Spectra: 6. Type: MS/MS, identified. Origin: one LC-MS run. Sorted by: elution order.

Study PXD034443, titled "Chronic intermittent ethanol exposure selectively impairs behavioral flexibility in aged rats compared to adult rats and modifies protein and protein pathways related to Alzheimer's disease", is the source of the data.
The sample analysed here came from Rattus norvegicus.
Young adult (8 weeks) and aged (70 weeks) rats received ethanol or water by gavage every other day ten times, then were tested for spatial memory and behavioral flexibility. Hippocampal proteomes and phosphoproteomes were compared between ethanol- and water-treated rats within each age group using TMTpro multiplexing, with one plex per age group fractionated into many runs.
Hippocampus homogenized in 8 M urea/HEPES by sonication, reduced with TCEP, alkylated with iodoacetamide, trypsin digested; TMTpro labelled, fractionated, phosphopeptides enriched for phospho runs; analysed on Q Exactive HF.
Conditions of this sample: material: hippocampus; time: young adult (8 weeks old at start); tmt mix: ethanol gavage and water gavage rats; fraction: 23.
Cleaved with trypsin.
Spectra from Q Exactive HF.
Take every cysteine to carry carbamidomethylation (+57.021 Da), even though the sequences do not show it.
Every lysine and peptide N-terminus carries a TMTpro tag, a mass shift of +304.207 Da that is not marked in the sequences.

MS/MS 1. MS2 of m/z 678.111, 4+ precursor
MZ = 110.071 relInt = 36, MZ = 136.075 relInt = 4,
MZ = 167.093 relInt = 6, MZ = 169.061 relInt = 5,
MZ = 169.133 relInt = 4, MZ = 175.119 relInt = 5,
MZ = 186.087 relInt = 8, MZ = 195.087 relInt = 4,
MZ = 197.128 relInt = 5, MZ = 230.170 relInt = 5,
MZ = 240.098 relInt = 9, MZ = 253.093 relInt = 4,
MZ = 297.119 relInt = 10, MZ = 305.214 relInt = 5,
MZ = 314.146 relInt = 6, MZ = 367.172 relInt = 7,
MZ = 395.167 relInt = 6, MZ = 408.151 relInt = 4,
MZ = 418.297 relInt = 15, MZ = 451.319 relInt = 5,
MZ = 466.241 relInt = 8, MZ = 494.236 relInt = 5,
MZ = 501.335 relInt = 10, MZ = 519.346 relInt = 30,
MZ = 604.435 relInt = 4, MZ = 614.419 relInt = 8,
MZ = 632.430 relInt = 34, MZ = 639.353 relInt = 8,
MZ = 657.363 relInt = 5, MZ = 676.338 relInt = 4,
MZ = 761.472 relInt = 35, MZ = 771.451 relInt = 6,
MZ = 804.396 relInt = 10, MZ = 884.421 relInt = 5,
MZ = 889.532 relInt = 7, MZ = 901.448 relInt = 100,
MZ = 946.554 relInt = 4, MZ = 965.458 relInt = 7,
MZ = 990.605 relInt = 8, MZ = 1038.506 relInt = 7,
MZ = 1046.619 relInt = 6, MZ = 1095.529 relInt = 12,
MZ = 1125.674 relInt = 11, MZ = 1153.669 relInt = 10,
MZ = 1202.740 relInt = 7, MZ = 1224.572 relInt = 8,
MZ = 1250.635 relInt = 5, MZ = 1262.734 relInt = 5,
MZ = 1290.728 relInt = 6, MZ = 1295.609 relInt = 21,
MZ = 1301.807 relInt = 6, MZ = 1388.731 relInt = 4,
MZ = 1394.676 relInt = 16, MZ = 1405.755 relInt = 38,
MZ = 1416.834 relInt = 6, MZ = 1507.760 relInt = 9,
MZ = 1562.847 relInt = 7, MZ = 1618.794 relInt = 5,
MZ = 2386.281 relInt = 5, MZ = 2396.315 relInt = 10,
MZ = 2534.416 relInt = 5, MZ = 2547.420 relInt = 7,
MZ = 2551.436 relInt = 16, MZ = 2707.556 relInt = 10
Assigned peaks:
175.119 y(1)
676.338 y(6)
804.396 y(8)
901.448 y(9)
1038.506 y(10)
1095.529 y(11)
1224.572 y(12)
1295.609 y(13)
1394.676 y(14)
1507.760 y(15)
418.297 b(1)
519.346 b(2)
632.430 b(3)
761.472 b(4)
889.532 b(5)
946.554 b(6)
884.421 y(9)-NH3
1618.794 y(16)-NH3
501.335 b(2)-H2O
614.419 b(3)-H2O
604.435 a(3)
167.093 GH-CO internal
186.087 QG internal
195.087 GH internal
314.146 QGQ internal
395.167 AEGH internal
110.071 H immonium
305.214 tag ion
Proposed peptide: LTLEQGQQLVAEGHPGANQASTR
Reliability: very high
Bond coverage: 16 of 22; From protein: Spectrin beta chain, non-erythrocytic 2 (Sptbn2, Q9QWN8)

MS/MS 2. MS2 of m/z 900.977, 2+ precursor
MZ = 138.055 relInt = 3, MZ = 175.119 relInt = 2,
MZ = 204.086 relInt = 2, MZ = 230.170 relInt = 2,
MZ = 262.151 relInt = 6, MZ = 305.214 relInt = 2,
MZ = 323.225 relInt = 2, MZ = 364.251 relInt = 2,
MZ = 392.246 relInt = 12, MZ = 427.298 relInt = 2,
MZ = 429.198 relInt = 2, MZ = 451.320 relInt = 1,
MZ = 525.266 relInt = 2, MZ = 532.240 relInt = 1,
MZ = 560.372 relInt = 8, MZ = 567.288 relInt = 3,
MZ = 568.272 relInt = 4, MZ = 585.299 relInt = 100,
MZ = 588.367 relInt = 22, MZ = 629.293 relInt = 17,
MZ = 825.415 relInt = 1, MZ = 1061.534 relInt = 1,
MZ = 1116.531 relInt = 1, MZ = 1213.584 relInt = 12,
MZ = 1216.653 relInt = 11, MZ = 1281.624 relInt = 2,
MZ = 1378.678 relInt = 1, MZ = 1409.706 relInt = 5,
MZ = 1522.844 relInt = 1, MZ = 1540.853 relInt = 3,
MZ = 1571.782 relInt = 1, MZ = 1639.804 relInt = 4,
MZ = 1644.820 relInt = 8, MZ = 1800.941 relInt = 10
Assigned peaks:
175.119 y(1)
262.151 y(2)
585.299 y(5)
1116.531 y(10)
1213.584 y(11)
1409.706 y(13)
392.246 b(1)
588.367 b(3)
1216.653 b(9)
567.288 y(5)-H2O
568.272 y(5)-NH3
364.251 a(1)
560.372 a(3)
1800.941 precursor
532.240 PFTAD internal
629.293 PPFTAD internal
305.214 tag ion
Proposed peptide: SPVPPFTADPPESR
Reliability: high
Bond coverage: 6 of 13; From protein: Striated muscle-specific serine/threonine-protein kinase (Speg, Q63638)

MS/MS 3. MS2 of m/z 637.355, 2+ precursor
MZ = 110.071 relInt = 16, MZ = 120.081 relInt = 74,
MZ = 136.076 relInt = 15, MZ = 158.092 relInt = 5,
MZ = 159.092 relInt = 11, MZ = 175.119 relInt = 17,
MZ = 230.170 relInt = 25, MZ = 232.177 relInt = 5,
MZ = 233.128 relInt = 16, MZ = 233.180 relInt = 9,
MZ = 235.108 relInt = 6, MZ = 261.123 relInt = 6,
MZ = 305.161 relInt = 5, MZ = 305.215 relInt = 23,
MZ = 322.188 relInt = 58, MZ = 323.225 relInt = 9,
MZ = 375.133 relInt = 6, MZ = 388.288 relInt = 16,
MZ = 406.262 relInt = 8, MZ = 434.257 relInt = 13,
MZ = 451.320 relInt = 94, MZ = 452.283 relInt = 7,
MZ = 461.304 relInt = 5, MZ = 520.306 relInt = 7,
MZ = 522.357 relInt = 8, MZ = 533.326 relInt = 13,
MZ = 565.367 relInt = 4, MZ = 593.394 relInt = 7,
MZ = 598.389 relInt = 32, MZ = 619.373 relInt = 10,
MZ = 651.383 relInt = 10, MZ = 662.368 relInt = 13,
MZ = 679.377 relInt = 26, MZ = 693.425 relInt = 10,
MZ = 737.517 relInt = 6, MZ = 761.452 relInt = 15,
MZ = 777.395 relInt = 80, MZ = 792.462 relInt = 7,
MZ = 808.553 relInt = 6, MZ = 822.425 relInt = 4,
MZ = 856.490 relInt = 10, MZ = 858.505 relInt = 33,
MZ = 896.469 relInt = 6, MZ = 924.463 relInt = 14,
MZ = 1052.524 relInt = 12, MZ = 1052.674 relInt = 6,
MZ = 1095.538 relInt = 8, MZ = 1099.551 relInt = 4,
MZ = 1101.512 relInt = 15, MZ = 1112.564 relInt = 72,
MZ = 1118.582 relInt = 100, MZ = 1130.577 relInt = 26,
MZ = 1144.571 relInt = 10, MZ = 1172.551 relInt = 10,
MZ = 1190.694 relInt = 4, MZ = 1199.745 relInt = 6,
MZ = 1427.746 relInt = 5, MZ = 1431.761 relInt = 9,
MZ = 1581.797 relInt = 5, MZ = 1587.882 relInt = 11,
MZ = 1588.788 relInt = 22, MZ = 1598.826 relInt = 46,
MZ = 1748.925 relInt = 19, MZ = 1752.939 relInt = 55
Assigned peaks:
175.119 y(1)
822.425 y(6)
452.283 b(1)
565.367 b(2)
693.425 b(3)
856.490 b(4)
158.092 y(1)-NH3
120.081 F immonium
136.076 Y immonium
159.092 W immonium
305.215 tag ion
Proposed peptide: FLQYWGR
Reliability: high
Bond coverage: 5 of 6; From protein: Reelin (Reln, P58751)
Probable second peptide in the scan: EVEDFQPYFK [z=3] - y(1) 451.320, b(2) 533.326, y(2) 598.389, b(3) 662.368, y(3) 761.452, b(4) 777.395, y(4) 858.505, b(5) 924.463, b(6) 1052.524

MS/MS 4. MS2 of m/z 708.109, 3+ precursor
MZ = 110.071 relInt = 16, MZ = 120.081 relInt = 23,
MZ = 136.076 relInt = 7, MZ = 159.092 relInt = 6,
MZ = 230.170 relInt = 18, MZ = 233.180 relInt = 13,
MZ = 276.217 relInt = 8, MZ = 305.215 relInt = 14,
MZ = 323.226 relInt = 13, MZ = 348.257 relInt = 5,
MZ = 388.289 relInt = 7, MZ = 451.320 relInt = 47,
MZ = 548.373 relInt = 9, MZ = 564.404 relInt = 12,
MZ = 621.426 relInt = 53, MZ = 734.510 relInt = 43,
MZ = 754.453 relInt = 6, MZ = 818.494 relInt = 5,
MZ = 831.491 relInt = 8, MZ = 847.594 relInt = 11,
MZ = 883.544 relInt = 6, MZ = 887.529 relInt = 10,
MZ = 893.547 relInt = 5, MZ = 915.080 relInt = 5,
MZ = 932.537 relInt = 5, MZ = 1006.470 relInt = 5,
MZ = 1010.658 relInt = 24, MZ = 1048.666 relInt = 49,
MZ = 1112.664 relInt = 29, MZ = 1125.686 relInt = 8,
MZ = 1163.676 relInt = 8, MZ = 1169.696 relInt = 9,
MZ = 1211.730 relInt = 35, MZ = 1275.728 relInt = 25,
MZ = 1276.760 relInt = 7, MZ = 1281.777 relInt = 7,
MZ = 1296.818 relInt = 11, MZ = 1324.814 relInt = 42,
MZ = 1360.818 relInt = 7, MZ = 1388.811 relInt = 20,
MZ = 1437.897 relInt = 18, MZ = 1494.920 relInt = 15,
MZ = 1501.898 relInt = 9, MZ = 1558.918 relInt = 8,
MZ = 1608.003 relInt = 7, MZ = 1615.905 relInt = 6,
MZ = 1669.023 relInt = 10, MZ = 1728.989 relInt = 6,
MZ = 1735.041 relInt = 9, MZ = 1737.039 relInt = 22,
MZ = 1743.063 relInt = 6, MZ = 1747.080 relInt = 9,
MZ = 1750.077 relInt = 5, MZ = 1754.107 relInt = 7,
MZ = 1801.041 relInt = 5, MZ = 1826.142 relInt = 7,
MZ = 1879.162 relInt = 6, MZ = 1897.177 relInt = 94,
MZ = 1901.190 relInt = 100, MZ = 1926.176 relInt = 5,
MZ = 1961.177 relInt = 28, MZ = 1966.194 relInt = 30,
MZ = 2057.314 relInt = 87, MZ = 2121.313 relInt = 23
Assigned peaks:
451.320 y(1)
564.404 y(2)
621.426 y(3)
734.510 y(4)
847.594 y(5)
1010.658 y(6)
1125.686 y(7)
1112.664 b(4)
1275.728 b(5)
1388.811 b(6)
1501.898 b(7)
1558.918 b(8)
1048.666 b(4)-CH4SO
1211.730 b(5)-CH4SO
1324.814 b(6)-CH4SO
1437.897 b(7)-CH4SO
1494.920 b(8)-CH4SO
1608.003 b(9)-CH4SO
1360.818 a(6)
136.076 Y immonium
305.215 tag ion
Proposed peptide: M[Oxidation]KLDYILGLK
Reliability: very high
Bond coverage: 7 of 9

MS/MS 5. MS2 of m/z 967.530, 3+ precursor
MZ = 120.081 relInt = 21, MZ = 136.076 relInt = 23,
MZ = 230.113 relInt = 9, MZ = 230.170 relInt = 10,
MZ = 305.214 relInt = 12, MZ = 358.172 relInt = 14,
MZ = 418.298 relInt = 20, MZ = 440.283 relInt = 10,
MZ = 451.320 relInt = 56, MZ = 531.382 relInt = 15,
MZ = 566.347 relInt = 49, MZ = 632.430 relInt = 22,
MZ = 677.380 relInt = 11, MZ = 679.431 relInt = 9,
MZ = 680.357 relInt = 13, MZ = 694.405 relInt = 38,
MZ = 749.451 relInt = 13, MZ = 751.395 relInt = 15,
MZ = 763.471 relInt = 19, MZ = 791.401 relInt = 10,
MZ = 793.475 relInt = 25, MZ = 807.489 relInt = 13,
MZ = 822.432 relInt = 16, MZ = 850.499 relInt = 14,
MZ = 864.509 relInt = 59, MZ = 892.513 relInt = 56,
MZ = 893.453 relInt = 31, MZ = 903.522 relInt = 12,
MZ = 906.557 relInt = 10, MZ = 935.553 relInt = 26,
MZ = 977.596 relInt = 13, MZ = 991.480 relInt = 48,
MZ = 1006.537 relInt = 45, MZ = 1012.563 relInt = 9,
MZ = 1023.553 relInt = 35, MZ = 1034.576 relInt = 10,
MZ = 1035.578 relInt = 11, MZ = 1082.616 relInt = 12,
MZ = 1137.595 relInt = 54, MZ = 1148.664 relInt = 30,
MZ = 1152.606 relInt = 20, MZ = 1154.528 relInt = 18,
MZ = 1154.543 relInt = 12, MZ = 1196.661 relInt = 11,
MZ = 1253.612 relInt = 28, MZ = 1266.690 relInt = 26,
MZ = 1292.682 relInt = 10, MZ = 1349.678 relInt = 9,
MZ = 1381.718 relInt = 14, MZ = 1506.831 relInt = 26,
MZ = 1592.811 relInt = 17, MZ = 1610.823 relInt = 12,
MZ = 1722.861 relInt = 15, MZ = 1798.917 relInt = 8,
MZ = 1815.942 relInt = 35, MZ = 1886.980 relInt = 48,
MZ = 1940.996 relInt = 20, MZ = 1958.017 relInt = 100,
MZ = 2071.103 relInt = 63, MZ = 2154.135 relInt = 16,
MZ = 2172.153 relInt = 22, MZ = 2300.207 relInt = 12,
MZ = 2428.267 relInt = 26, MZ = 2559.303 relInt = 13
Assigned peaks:
451.320 y(1)
566.347 y(2)
679.431 y(3)
793.475 y(4)
906.557 y(5)
977.596 y(6)
418.298 b(1)
893.453 b(6)
1006.537 b(7)
1266.690 b(9)
1381.718 b(10)
1610.823 b(12)
1592.811 b(12)-H2O
120.081 F immonium
305.214 tag ion
Proposed peptide: LDTSGDLFLDQTELAAINLDK
Reliability: very high
Bond coverage: 12 of 20; From protein: SPARC/osteonectin, cwcv and kazal like domains proteoglycan 2 (Spock2, A0ABK0M3A9)

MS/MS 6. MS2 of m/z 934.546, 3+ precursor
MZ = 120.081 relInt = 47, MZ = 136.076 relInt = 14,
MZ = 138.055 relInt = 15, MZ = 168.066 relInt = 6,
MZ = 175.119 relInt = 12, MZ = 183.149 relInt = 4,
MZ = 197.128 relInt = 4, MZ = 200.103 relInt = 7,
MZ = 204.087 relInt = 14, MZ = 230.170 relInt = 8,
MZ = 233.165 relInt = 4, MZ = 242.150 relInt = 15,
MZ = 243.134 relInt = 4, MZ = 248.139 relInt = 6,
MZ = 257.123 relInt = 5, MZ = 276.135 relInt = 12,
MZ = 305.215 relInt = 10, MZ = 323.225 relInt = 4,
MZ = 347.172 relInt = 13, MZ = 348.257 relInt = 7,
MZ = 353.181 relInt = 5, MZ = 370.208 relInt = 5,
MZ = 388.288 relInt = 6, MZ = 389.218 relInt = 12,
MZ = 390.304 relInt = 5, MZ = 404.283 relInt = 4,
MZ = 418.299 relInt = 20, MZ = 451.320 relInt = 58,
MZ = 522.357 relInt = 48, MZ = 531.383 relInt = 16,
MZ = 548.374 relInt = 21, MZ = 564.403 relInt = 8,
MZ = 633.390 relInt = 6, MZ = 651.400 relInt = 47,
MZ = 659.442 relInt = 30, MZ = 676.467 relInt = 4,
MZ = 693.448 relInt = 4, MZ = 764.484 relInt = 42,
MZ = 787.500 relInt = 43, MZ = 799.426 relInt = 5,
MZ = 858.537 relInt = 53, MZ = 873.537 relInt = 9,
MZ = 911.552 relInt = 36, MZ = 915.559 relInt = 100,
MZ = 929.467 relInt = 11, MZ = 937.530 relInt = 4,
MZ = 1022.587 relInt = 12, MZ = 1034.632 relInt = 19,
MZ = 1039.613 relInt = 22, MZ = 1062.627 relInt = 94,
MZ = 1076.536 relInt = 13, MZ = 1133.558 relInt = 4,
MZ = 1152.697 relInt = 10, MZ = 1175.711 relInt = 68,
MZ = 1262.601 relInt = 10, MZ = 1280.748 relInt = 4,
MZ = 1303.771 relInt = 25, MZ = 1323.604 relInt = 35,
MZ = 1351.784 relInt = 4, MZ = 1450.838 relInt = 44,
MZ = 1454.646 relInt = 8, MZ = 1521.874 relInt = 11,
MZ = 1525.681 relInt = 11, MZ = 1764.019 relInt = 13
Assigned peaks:
451.320 y(1)
522.357 y(2)
651.400 y(3)
764.484 y(4)
911.552 y(5)
1039.613 y(6)
1152.697 y(7)
1280.748 y(8)
1351.784 y(9)
418.299 b(1)
531.383 b(2)
659.442 b(3)
787.500 b(4)
858.537 b(5)
915.559 b(6)
1062.627 b(7)
1175.711 b(8)
1303.771 b(9)
1450.838 b(10)
1521.874 b(11)
633.390 y(3)-H2O
1022.587 y(6)-NH3
390.304 a(1)
1034.632 a(7)
200.103 QA internal
242.150 LQ internal
243.134 LE internal
248.139 QF-CO internal
257.123 QQ internal
276.135 QF internal
347.172 QFA internal
370.208 LQQ internal
389.218 FIQ internal
120.081 F immonium
305.215 tag ion
Proposed peptide: ILQQAGFIQFAQLQFLEAK
Reliability: very high
Bond coverage: 18 of 18; From protein: Transforming growth factor, beta receptor associated protein 1 (Tgfbrap1, A0A0G2JV19)